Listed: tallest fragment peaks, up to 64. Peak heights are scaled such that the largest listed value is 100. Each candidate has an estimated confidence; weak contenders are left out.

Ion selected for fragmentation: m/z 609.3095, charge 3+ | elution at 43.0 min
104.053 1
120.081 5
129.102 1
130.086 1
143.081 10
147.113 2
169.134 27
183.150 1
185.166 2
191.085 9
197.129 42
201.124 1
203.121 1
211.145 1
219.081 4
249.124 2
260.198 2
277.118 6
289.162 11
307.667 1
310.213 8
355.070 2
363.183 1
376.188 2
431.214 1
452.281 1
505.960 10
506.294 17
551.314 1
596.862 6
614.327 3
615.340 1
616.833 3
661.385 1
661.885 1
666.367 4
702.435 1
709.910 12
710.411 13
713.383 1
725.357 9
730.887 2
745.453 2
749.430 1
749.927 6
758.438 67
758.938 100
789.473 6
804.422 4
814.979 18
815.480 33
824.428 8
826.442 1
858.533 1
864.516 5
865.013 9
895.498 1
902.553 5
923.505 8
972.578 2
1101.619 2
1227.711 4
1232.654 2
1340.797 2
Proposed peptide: SMFEVMENIDKIELK
Match probability: 90%
Calculated monoisotopic mass: 1824.9002 Da; Intensity explained: 9%; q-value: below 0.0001; Source protein: DNA 3'-5' helicase (Celly_2771, F0RB11); Position in protein: 442-456; Precursor neutral mass: 1824.907 Da
Fragment matches:
m/z 147.113: y1
m/z 260.198: y2
m/z 745.453: y6
m/z 858.533: y7
m/z 972.578: y8
m/z 1101.619: y9
m/z 551.314: y9(2+)
m/z 1232.654: y10
m/z 616.833: y10(2+)
m/z 666.367: y11(2+)
m/z 730.887: y12(2+)
m/z 804.422: y13(2+)
m/z 219.081: b2
m/z 129.102: y1-H2O
m/z 130.086: y1-NH3
m/z 191.085: a2
m/z 104.053: imm. M
m/z 120.081: imm. F
Looks chimeric with: NRPIEDVVISTIEIVK (3+), giving b6 725.357, y7 789.473, b7 824.428, y8 902.553

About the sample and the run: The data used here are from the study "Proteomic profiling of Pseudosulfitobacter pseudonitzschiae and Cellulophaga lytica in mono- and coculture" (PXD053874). The study covers Cellulophaga lytica and Pseudosulfitobacter pseudonitzschiae. Sample details: material: cells from agar colonies; medium: RMAR agar (1.2% agar). Enzyme used for proteolysis: trypsin. Spectra were acquired by HCD fragmentation; the instrument was Orbitrap Exploris 480.